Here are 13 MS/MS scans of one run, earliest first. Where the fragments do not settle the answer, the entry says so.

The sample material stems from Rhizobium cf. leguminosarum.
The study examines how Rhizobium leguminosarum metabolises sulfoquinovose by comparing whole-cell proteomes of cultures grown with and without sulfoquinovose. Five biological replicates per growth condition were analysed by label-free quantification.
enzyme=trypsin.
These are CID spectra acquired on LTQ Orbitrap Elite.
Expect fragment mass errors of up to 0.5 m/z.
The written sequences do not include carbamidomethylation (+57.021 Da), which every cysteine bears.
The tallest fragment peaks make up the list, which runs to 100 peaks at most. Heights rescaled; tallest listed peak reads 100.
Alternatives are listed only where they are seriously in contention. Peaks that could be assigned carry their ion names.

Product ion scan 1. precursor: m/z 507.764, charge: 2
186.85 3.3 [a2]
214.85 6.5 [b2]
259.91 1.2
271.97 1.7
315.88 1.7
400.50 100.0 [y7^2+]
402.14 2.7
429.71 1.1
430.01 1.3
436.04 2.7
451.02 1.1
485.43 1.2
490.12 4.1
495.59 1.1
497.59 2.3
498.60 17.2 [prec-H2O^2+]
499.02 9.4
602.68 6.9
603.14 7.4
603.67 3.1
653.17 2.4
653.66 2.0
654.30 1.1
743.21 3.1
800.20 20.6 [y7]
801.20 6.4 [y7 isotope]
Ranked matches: {"LTPANDIDR": "more likely than not"}
Observed mass: 1013.513 Da

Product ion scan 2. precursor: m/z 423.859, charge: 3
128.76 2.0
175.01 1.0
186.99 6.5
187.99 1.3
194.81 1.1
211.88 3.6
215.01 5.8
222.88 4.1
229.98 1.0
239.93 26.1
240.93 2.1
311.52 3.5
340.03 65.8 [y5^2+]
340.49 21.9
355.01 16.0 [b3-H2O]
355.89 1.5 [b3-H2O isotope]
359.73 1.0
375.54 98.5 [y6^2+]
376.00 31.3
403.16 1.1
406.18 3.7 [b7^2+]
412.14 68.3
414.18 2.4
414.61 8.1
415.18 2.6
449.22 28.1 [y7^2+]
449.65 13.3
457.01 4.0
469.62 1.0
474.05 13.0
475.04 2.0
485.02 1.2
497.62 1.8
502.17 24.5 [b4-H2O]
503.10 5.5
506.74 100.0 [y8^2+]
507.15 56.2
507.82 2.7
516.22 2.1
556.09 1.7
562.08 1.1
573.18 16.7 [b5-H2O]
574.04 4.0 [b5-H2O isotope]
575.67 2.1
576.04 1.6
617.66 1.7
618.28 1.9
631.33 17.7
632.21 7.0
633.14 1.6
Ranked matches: {"EQDFAGYHFR": "almost certain"}
Mods: none
Observed mass: 1268.555 Da
Order not fixed by the main ion series: E1-Q2, G6-Y7, H8-R10

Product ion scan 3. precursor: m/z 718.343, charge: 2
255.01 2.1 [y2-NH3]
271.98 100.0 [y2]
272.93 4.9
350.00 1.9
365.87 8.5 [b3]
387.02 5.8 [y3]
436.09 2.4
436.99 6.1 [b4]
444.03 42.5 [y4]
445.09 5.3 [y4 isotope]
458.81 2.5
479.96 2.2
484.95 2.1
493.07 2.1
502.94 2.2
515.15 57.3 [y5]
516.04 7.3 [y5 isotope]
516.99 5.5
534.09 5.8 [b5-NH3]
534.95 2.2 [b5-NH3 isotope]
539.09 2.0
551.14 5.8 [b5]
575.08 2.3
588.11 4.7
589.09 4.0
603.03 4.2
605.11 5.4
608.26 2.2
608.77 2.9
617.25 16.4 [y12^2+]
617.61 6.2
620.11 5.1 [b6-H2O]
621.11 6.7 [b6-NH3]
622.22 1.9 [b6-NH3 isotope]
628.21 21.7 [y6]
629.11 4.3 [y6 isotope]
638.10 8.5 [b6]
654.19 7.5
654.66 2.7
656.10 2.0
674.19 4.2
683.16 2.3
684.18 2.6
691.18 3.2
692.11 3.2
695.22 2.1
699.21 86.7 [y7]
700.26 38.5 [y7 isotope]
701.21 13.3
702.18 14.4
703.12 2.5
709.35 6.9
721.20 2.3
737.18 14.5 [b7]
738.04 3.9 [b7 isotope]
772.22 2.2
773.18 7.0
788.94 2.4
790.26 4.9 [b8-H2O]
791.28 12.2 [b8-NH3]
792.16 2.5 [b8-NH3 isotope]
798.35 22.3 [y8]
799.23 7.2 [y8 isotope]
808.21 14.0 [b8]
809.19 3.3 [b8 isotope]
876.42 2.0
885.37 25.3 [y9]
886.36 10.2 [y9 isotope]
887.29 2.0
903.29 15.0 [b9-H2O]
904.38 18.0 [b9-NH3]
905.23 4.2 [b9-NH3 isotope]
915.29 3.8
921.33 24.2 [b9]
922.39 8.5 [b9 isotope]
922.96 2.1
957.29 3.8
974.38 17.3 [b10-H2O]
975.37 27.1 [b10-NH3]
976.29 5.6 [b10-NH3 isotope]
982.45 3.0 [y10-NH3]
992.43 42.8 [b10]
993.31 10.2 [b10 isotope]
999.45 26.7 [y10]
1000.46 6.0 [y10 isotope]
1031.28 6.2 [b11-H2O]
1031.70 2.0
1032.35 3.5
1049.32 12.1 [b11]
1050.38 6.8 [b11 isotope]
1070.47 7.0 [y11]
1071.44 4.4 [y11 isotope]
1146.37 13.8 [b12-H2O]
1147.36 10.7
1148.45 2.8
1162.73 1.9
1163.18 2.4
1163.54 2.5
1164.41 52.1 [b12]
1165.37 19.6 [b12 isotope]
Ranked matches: {"SDYANSVALAGDPR": "almost certain"}
Mods: none
Observed mass: 1434.671 Da
Order not fixed by the main ion series: S1-D2, P13-R14

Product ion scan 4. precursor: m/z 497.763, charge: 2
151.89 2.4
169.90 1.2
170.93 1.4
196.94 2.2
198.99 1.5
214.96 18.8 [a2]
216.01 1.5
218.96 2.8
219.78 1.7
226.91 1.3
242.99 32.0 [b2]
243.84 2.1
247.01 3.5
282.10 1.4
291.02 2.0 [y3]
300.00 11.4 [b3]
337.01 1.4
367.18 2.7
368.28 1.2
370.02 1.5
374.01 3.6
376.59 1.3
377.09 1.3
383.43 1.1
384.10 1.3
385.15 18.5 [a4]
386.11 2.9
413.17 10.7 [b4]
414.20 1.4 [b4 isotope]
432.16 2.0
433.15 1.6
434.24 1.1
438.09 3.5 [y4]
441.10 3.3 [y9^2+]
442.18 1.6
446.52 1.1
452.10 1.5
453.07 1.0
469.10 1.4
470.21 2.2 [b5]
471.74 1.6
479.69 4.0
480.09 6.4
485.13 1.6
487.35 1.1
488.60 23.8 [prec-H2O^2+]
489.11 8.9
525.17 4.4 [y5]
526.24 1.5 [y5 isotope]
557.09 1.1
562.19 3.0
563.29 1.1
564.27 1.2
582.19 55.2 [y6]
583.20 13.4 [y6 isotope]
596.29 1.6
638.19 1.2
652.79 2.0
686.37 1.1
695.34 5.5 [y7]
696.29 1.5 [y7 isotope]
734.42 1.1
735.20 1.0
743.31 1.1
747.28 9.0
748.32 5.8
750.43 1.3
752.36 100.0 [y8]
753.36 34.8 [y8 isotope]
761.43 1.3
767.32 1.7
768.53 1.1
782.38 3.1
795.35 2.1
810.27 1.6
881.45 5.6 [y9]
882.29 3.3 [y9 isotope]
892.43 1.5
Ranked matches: {"LEGIGSFGSK": "almost certain"}
Mods: none
Observed mass: 993.511 Da
Order not fixed by the main ion series: G8-K10

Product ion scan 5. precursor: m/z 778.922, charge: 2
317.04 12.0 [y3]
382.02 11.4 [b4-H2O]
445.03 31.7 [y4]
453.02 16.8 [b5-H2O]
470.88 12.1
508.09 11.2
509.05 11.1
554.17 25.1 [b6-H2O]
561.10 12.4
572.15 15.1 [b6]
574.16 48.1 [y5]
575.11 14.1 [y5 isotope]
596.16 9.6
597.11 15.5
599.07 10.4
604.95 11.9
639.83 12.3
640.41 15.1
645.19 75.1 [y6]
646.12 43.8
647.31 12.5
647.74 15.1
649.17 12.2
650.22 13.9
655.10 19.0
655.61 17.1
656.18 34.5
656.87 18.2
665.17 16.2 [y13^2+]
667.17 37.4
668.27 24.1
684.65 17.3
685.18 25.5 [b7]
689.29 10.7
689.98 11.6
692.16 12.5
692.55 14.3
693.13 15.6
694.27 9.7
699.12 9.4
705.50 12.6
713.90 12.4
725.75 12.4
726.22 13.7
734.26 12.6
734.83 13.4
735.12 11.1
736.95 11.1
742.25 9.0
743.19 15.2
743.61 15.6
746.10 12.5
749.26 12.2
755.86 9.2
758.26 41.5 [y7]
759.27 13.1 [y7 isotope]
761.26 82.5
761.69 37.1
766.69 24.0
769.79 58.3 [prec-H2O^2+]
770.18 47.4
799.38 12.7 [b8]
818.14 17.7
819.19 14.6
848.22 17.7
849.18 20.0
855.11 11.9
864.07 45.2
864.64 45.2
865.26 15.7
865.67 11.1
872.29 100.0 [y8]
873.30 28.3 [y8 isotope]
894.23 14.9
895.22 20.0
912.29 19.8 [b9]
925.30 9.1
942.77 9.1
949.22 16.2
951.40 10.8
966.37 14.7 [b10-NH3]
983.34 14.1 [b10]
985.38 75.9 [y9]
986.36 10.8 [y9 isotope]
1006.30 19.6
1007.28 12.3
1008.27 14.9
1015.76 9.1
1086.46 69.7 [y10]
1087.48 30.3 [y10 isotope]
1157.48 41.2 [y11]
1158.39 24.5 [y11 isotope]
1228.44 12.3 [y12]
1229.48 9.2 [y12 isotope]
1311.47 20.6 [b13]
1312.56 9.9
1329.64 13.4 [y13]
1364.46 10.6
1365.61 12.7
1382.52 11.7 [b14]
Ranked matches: {"INTAATLNLAEQAAR": "almost certain"}
Mods: none
Observed mass: 1555.829 Da
Order not fixed by the main ion series: I1-N2

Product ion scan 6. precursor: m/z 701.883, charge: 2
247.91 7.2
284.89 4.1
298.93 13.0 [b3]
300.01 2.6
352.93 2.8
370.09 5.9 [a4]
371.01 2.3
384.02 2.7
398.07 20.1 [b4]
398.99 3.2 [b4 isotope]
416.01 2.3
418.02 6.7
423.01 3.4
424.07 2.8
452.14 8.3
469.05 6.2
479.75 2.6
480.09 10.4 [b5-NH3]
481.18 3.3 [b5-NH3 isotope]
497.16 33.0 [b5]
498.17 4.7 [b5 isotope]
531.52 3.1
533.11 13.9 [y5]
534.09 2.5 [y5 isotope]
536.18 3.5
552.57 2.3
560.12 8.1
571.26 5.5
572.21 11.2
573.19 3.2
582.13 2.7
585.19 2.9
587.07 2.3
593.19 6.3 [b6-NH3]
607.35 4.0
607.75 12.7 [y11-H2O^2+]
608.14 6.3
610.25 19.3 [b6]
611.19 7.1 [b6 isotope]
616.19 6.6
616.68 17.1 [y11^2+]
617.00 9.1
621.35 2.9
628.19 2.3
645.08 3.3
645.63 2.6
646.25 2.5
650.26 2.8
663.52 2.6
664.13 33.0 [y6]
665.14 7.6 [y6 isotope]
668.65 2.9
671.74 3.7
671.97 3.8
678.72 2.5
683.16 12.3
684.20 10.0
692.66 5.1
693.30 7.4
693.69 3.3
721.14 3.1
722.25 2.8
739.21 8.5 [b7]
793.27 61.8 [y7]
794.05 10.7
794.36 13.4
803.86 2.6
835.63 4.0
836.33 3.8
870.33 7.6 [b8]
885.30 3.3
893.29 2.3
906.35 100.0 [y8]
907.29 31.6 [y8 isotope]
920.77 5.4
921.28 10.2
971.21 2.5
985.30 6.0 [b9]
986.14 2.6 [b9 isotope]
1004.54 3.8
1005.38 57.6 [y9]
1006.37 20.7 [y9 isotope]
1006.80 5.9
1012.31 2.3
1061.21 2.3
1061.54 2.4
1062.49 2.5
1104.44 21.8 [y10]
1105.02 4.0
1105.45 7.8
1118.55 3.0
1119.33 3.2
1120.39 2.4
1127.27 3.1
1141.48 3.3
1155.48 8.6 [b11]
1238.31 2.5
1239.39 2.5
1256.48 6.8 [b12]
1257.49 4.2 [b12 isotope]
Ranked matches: {"LGQVVIEMDGITK": "almost certain"}
Mods: none
Observed mass: 1401.751 Da
Order not fixed by the main ion series: L1-G2, G10-I11

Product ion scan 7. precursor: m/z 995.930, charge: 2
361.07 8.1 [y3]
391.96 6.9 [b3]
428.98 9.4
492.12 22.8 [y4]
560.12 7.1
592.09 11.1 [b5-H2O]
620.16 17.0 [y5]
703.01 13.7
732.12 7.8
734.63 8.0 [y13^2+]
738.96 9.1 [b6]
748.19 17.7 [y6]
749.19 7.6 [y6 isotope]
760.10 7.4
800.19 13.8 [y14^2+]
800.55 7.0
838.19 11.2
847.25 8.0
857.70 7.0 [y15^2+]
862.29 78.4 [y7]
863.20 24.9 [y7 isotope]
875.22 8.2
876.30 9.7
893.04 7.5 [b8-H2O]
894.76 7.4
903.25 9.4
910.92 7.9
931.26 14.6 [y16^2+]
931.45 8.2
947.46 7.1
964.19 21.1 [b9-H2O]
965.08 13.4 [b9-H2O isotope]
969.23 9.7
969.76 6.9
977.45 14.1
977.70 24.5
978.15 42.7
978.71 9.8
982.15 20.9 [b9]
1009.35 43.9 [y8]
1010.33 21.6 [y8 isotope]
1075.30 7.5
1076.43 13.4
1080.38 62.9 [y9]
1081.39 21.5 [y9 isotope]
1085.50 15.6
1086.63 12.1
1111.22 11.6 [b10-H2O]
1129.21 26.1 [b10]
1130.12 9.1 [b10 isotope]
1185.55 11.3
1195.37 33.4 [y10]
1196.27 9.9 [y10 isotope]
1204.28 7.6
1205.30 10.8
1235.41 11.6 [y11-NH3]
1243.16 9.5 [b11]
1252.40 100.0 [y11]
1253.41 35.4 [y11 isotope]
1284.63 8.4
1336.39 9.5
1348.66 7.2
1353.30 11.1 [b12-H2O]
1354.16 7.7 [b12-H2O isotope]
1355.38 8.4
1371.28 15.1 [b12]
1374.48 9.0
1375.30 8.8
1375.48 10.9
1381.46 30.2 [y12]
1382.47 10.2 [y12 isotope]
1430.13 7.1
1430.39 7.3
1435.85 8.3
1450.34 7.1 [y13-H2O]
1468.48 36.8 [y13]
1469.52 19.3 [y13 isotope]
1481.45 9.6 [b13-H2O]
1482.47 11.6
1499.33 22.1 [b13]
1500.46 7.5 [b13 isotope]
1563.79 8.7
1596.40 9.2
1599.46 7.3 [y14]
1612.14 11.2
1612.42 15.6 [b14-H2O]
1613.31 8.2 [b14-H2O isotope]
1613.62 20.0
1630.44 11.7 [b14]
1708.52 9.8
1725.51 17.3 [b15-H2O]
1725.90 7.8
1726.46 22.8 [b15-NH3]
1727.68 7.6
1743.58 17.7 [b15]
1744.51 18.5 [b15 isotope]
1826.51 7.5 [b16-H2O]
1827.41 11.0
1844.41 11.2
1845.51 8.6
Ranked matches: {"EFDMSEGDAFNQQMITK": "almost certain"}
Mods: none
Observed mass: 1989.845 Da
Order not fixed by the main ion series: T16-K17

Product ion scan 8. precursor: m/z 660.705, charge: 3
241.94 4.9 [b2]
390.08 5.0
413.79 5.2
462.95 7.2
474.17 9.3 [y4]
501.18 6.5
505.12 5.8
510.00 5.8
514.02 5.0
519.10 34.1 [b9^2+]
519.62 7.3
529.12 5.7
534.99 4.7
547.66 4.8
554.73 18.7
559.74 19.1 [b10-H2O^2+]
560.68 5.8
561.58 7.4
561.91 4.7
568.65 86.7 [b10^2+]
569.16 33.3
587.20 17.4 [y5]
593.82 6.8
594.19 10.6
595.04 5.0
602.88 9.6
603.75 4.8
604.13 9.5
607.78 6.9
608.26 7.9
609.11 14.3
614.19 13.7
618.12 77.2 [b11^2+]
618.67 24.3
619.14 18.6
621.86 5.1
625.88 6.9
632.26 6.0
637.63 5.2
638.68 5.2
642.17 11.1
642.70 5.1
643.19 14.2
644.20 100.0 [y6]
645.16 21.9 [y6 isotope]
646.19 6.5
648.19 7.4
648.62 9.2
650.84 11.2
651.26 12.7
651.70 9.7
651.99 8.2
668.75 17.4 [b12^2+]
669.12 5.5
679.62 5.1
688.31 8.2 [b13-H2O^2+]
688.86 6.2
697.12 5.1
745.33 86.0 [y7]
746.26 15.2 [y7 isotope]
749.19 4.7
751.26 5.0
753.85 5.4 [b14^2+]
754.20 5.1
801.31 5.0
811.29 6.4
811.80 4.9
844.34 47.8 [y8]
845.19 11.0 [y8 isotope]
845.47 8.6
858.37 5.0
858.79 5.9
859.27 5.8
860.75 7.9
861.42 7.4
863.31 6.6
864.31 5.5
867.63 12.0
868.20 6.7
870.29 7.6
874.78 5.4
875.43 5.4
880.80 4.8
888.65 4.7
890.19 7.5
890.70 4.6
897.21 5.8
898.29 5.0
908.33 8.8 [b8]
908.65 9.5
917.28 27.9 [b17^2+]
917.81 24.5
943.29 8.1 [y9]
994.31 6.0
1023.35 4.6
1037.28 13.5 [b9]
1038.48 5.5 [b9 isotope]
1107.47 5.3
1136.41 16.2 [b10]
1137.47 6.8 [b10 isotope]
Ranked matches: {"IQVEHTVTEVVTGIDIVK": "almost certain"}
Mods: none
Observed mass: 1979.093 Da
Order not fixed by the main ion series: I1-Q2, V3-T8, D15-V17

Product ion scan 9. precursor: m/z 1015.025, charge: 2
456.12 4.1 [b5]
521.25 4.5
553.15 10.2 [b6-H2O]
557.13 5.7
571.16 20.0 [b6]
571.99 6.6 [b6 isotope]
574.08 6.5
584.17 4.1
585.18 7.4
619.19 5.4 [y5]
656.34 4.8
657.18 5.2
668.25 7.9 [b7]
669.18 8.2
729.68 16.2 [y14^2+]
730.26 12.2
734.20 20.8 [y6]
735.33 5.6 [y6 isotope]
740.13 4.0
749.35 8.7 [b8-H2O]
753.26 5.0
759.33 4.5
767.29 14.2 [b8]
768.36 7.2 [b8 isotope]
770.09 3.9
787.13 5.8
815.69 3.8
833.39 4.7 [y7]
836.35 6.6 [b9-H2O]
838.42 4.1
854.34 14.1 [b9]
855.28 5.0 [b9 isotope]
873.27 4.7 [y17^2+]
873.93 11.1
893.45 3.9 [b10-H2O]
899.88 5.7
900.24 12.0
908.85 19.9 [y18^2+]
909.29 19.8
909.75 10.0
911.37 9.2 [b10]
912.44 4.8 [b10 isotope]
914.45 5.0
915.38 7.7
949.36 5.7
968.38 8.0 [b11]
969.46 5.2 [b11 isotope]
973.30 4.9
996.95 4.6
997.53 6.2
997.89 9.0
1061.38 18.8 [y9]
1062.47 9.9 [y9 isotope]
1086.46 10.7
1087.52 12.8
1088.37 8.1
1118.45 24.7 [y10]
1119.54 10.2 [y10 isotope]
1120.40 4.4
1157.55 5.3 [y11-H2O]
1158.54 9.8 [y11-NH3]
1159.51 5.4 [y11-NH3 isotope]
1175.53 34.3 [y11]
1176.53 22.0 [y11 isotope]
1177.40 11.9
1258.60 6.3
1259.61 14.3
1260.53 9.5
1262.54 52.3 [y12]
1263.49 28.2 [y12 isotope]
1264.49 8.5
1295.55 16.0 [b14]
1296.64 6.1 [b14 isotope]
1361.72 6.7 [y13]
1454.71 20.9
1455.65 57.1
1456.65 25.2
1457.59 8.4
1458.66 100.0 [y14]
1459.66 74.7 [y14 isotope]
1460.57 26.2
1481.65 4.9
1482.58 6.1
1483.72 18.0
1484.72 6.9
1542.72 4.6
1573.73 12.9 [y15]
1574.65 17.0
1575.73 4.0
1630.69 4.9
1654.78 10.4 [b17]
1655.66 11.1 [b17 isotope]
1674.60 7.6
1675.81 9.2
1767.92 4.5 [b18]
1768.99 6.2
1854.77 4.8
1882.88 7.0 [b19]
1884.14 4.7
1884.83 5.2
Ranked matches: {"VLAATDPVSGGPMVDMILDK": "highly likely"}
Mods: none
Observed mass: 2028.035 Da
Order not fixed by the main ion series: V1-L2, A4-T5, P12-M13, M16-I17

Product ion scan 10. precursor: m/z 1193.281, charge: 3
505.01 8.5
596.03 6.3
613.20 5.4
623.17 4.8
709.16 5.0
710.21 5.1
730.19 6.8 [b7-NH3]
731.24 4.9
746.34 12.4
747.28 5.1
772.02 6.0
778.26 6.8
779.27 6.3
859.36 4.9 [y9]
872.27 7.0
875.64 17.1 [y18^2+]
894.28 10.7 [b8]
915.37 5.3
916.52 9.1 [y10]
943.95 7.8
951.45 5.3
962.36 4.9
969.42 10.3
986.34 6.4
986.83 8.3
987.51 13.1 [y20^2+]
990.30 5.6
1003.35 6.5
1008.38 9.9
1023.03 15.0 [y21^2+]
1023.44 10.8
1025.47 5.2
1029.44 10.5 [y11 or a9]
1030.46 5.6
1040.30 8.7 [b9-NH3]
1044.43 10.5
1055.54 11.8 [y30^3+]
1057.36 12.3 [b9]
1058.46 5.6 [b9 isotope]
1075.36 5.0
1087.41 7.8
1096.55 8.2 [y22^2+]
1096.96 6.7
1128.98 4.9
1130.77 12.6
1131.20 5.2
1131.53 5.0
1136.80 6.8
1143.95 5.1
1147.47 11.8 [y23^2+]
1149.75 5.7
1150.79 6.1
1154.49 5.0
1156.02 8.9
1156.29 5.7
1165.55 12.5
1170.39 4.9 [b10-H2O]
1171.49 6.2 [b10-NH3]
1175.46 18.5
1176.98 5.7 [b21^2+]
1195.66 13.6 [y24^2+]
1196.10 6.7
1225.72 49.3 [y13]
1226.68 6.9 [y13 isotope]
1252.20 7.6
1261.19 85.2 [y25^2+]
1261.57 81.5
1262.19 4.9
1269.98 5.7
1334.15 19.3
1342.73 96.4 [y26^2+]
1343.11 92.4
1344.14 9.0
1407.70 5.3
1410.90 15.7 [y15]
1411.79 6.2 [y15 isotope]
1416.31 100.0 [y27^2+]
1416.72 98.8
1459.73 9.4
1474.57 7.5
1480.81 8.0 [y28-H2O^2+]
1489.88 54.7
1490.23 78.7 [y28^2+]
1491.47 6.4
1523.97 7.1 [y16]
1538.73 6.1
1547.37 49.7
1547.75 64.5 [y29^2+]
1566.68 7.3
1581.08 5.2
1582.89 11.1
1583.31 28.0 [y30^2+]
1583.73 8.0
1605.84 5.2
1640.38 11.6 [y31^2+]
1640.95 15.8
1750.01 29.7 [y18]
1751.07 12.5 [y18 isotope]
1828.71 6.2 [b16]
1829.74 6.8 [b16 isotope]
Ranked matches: {"LGQDADFFYMPTFASHPELGKPVLGAGTLVSIAK": "almost certain"}
Mods: none
Observed mass: 3576.821 Da
Order not fixed by the main ion series: L1-Q3, S15-H16, P17-E18, G20-K21, P22-L24, A26-K34

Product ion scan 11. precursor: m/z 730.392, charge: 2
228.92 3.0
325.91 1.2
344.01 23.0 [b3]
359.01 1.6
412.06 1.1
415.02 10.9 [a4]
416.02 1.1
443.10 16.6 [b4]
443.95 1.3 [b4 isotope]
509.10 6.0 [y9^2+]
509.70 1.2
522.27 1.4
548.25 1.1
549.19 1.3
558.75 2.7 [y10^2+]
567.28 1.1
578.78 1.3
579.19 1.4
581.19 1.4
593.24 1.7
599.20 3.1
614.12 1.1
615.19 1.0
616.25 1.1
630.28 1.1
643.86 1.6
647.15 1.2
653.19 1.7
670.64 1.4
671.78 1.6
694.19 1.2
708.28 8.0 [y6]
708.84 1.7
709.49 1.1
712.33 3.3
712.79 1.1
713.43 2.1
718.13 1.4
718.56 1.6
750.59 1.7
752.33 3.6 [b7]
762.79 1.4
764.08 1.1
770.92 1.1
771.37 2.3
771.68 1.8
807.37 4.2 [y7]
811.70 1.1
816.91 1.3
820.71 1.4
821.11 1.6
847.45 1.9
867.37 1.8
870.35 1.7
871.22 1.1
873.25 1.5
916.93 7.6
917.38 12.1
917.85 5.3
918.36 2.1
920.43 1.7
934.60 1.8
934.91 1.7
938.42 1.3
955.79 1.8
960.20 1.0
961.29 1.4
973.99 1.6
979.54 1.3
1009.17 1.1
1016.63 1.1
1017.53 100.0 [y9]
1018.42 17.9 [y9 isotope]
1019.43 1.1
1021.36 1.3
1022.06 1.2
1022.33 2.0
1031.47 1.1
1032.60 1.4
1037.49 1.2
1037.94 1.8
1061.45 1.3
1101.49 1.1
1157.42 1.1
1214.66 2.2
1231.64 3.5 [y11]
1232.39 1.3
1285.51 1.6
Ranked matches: {"DIDVPLVDAYLAR": "about even", "DLDVPLVDAYLAR": "about even"}
The sequence fits with Ile and with Leu.
Observed mass: 1458.769 Da

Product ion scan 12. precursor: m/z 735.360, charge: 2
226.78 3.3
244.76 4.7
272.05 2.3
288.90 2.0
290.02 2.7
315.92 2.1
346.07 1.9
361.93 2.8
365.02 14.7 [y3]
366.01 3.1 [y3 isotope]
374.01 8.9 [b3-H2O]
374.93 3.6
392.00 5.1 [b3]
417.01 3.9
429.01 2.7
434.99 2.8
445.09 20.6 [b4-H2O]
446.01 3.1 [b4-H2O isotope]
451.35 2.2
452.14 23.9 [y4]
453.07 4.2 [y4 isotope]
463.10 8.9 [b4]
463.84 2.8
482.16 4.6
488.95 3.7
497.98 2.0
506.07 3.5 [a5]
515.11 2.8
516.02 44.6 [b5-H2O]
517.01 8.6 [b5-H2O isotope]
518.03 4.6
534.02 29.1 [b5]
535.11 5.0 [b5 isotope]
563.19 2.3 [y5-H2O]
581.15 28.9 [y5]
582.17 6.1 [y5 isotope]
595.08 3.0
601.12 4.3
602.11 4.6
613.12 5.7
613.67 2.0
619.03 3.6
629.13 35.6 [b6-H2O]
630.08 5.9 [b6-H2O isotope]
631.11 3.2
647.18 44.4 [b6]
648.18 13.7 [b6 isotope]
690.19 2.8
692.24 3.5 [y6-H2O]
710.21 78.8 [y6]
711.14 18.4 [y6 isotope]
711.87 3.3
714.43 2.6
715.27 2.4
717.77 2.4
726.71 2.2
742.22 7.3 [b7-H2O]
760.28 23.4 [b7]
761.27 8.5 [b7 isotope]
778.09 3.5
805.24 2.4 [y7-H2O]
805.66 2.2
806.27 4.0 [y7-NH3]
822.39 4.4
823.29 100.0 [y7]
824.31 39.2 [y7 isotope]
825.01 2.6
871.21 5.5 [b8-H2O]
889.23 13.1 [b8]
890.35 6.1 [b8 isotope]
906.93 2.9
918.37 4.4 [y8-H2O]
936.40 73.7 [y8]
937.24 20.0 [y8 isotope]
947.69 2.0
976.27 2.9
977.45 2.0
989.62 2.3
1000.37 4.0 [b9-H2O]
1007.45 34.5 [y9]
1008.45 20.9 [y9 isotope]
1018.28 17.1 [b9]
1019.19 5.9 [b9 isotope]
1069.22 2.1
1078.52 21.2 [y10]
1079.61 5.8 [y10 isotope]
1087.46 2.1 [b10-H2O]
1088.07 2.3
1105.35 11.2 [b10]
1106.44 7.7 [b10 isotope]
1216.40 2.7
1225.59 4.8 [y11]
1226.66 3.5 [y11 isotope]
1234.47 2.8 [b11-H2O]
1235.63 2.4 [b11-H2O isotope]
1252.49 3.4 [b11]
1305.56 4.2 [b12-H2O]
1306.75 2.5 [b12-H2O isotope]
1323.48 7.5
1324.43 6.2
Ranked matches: {"EDFAALLEESFAK": "almost certain"}
Mods: none
Observed mass: 1468.705 Da
Order not fixed by the main ion series: E1-D2, A12-K13

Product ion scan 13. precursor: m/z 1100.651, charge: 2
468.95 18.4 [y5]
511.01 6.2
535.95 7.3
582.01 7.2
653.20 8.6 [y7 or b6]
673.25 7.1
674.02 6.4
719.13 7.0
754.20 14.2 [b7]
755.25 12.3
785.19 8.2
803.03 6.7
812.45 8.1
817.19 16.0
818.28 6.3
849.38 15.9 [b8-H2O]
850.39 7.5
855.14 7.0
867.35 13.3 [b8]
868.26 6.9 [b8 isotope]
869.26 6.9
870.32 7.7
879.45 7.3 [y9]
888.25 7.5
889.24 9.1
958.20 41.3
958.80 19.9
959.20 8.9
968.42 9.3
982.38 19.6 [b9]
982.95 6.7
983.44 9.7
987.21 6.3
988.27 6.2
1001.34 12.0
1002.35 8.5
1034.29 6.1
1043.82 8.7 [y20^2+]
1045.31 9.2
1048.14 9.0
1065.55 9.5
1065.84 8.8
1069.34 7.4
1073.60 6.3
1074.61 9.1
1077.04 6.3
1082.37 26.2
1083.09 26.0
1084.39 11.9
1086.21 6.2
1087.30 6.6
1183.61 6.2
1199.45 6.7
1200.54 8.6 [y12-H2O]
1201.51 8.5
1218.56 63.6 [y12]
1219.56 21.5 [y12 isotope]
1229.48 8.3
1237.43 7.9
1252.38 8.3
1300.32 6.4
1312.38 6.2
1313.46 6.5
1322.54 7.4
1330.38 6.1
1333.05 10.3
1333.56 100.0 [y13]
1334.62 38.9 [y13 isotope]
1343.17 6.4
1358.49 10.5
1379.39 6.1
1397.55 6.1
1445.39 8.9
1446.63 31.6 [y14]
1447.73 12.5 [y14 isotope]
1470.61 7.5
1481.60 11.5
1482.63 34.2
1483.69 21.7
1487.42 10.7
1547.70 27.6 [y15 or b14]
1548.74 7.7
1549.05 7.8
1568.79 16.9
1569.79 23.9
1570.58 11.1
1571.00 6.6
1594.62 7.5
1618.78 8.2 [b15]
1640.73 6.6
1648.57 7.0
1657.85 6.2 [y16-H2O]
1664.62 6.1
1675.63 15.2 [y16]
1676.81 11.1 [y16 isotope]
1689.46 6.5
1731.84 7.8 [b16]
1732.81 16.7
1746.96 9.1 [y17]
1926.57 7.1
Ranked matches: {"LLQVAQTIDPEIILAIGPAPK": "about even", "LLQVAQTIDPELILAIGPAPK": "about even"}
The sequence fits with Ile and with Leu.
Observed mass: 2199.287 Da